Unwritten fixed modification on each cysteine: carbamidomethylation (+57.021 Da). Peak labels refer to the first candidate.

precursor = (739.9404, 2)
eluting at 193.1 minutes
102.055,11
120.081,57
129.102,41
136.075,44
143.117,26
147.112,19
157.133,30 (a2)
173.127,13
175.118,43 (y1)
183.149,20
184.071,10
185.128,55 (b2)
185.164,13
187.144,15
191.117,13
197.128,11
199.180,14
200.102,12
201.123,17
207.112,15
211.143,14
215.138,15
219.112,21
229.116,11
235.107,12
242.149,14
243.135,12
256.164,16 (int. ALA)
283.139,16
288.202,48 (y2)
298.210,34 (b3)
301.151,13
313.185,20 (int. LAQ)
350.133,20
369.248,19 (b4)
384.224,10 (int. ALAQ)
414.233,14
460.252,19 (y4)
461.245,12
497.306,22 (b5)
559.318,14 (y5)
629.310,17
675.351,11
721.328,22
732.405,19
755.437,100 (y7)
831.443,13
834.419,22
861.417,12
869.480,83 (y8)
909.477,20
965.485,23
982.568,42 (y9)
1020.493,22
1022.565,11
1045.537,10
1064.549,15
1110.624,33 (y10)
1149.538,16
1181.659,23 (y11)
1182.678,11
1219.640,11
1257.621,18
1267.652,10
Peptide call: LALAQLNPVVGDLR (secure, 99%)
Mods: none
Monoisotopic mass: 1477.8617 Da
Error: +3.1 ppm
Intensity explained: 43%
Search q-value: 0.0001
Precursor neutral mass: 1477.866 Da

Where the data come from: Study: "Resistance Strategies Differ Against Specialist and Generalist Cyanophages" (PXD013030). The sample: organism: Synechococcus; treatment: cyanophage infection. Enzyme: trypsin. For these measurements the instrument was Q Exactive and fragmentation was done by HCD.